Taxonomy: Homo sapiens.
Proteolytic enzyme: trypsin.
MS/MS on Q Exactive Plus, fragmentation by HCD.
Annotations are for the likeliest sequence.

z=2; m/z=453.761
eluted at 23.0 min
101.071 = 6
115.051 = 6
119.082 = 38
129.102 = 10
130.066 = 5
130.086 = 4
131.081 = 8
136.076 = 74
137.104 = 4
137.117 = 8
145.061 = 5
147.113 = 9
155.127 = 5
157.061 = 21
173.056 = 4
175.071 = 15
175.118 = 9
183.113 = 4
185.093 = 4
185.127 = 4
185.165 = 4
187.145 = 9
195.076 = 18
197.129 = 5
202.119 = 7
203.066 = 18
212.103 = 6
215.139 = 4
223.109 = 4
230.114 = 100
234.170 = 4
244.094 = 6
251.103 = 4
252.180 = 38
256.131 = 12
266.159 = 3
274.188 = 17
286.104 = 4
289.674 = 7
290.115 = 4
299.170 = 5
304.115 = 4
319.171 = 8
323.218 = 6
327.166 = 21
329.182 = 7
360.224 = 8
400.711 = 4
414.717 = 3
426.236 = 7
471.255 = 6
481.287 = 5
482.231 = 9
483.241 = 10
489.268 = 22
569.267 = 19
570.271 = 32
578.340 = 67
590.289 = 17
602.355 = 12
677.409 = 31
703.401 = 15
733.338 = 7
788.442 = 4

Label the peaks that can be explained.
y_1 +K(+8.01) (155.127); y_2 +P (252.180); y_3 +A (323.218); y_5 +SA (481.287); y_6 +P (578.340); y_6 2+ (289.674); y_7 +V (677.409); b_2 +TQ (230.114); b_3 +V (329.182); b_4 +P (426.236); y_1-H2O (137.117); y_2-H2O (234.170); y_8-NH3 (788.442); b_2-H2O (212.103); a_2 (202.119); internal PSA (256.131); internal PSAA (327.166); immonium Q (101.071)

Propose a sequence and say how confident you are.
TQVPSAAPK(+8.01), very strong

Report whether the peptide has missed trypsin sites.
No missed cleavages.

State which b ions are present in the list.
b2, b3 and b4.

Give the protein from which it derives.
Protein NYNRIN (NYNRIN, Q9P2P1), residues 561 to 569.

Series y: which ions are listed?
y1, y2, y3, y5, y6 and y7.